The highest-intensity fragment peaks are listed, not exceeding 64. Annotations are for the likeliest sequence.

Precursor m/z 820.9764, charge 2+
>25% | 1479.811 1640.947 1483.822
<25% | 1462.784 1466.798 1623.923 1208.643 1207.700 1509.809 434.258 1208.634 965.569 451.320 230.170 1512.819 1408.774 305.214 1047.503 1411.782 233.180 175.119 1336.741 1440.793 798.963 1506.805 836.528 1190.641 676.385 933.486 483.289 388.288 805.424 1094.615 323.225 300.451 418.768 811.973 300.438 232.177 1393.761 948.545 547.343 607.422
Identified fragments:
451.32: y(1) +K(tmtpro)
607.42: y(2) +R
836.53: y(4) +QT
418.77: y(4)++
965.57: y(5) +E
483.29: y(5)++
1094.62: y(6) +E
1207.70: y(7) +L
434.26: b(1) +(tmtpro)-E
547.34: b(2) +L
676.39: b(3) +E
805.42: b(4) +E
933.49: b(5) +Q
1190.64: b(7) +TR
948.55: y(5)-NH3
811.97: prec-H2O++
1640.95: prec
305.21: intact tag
Putative IDs:
#1 (tmtpro)-ELEEQTRK(tmtpro), probable
Elemental formula: C58[13C]14H123N15[15N]4O23; Bonds covered: 7 of 7; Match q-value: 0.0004; Species: Homo sapiens; Residues the ladder does not order: none

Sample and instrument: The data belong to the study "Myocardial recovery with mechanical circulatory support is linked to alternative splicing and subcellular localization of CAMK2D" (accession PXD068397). The origin of the sample is Homo sapiens. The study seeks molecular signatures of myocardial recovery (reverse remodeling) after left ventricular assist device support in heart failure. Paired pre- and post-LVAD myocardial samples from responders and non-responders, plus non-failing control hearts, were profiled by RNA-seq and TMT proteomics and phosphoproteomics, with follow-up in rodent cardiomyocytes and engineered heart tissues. The protease used was trypsin. Instrument of acquisition: Q Exactive HF-X. Peaks come from MaxQuant's processed lists, in which most multiply charged fragments are given as 1+.